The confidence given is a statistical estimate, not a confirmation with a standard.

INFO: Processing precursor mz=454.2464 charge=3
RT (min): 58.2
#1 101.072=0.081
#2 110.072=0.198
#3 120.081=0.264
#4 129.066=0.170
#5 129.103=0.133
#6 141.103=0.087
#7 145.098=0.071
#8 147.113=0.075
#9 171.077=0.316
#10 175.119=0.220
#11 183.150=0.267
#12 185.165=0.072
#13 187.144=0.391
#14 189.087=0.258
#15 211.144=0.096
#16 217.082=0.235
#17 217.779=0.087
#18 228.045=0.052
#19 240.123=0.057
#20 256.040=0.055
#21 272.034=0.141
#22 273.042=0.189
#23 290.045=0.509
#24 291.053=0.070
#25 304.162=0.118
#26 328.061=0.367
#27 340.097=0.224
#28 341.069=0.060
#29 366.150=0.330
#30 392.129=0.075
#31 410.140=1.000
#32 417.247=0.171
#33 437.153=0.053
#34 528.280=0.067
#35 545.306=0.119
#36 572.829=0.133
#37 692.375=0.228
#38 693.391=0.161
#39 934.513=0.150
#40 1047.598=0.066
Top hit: TDPLK[+114.0429]FQIER 99%
Modified residues: a diglycine remnant of ubiquitin on K5 | Formula: C60H97N17O19 | Calculated monoisotopic mass: 1359.7147 Da | Precursor mass error: +2.0 ppm | Intensity explained: 28% | Cleavages seen: 8 of 9 | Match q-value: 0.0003 | Protein match: Large ribosomal subunit protein bL19m (MRPL19, P49406) | Location: 87-96 | Protein's organism: Homo sapiens | Precursor neutral mass: 1359.717 Da
Labelled peaks:
#1 101.072=0.081 "imm. Q"
#2 110.072=0.198 "?"
#3 120.081=0.264 "imm. F"
#4 129.066=0.170 "?"
#5 129.103=0.133 "?"
#6 141.103=0.087 "?"
#7 145.098=0.071 "?"
#8 147.113=0.075 "?"
#9 171.077=0.316 "?"
#10 175.119=0.220 "y1"
#11 183.150=0.267 "?"
#12 185.165=0.072 "?"
#13 187.144=0.391 "?"
#14 189.087=0.258 "a2"
#15 211.144=0.096 "?"
#16 217.082=0.235 "b2"
#17 217.779=0.087 "?"
#18 228.045=0.052 "?"
#19 240.123=0.057 "?"
#20 256.040=0.055 "?"
#21 272.034=0.141 "?"
#22 273.042=0.189 "?"
#23 290.045=0.509 "?"
#24 291.053=0.070 "?"
#25 304.162=0.118 "y2"
#26 328.061=0.367 "?"
#27 340.097=0.224 "?"
#28 341.069=0.060 "?"
#29 366.150=0.330 "?"
#30 392.129=0.075 "?"
#31 410.140=1.000 "?"
#32 417.247=0.171 "y3"
#33 437.153=0.053 "?"
#34 528.280=0.067 "y4-NH3"
#35 545.306=0.119 "y4"
#36 572.829=0.133 "y8^2+"
#37 692.375=0.228 "y5"
#38 693.391=0.161 "?"
#39 934.513=0.150 "y6"
#40 1047.598=0.066 "y7"

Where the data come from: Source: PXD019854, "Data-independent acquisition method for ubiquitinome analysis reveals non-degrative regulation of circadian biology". Sample source (organism): Homo sapiens. Recorded for this sample: strain: U2OS; material: cells; treatment: MG132 (proteasome inhibitor); dose: 10 µM; time: 4 h; medium: DMEM with 10% fetal bovine serum; extract: diGly (K-ε-GG) antibody enrichment; fraction: pool P2. Cleaved with trypsin. Spectra were acquired by HCD fragmentation; the instrument was Q Exactive.